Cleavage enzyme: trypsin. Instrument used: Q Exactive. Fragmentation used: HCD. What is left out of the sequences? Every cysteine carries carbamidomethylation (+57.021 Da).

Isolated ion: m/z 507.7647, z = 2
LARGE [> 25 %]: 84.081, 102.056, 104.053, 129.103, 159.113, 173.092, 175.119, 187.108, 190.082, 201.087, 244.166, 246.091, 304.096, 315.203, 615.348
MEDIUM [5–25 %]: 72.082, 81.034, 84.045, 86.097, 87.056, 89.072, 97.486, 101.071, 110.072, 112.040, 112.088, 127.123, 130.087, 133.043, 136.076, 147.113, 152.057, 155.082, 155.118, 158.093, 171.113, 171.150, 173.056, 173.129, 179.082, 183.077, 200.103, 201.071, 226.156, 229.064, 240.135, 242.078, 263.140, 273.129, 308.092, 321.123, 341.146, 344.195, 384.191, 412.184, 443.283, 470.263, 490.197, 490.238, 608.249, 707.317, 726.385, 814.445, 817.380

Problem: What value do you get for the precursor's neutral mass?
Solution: 1013.515 Da, i.e. (m/z − 1.00728) × 2.

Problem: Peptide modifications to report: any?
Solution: No modifications to list.

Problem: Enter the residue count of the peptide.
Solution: 11 amino acid residues.

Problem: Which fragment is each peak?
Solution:
* 173.092 = a2
* 244.166 = y2
* 201.087 = b2
* 129.103 = y1-H2O
* 102.056 = imm. E
* 615.348 = y7
* 84.081 = imm. K-NH3
* 315.203 = y3
* 101.071 = imm. Q
* 147.113 = y1
* 72.082 = imm. V
* 84.045 = imm. E-H2O
* 226.156 = y2-H2O
* 130.087 = y1-NH3
* 814.445 = y9
* 183.077 = b2-H2O
* 726.385 = y8-NH3

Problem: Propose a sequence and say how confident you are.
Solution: AEAQGSGVAPK (prob. 0.99)

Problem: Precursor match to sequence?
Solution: The deviation from the calculated m/z of 507.7644 is +0.7 ppm.

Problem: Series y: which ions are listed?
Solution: y1, y2, y3, y7 and y9.